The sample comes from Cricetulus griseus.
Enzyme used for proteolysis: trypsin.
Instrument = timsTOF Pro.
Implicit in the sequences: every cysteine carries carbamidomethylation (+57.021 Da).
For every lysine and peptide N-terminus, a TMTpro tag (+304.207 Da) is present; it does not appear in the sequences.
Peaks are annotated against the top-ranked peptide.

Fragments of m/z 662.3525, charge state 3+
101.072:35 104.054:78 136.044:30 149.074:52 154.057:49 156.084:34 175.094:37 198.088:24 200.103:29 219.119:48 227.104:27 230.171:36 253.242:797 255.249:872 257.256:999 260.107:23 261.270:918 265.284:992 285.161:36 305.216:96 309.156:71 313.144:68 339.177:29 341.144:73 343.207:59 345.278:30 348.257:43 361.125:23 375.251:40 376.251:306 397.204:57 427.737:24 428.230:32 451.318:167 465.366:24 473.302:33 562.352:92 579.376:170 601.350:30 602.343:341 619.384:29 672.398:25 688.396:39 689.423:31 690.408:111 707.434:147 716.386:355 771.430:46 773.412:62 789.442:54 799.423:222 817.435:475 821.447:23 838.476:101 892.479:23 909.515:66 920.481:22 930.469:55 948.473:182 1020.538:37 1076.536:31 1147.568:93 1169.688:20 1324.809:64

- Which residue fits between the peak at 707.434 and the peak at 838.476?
  Delta = 131.042; match: methionine (M) (residue mass 131.040).

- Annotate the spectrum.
  451.318 [y(1)], 579.376 [y(2)], 707.434 [y(3)], 838.476 [y(4)], 909.515 [y(5)], 376.251 [b(1)], 473.302 [b(2)], 602.343 [b(3)], 716.386 [b(4)], 817.435 [b(5)], 948.473 [b(6)], 1076.536 [b(7)], 1147.568 [b(8)], 562.352 [y(2)-17], 689.423 [y(3)-18], 690.408 [y(3)-17], 821.447 [y(4)-17], 892.479 [y(5)-17], 1020.538 [y(6)-17], 799.423 [b(5)-18], 930.469 [b(6)-18], 348.257 [a(1)], 688.396 [a(4)], 789.442 [a(5)], 920.481 [a(6)], 341.144 [internal PEN], 101.072 [imm(Q)], 104.054 [imm(M)]

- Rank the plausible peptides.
  1. APENTMQAMQQK 99%

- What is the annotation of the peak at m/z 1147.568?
  Peak m/z 1147.568 -> b(8): the first 8 residues (APENTMQA), charge 1+.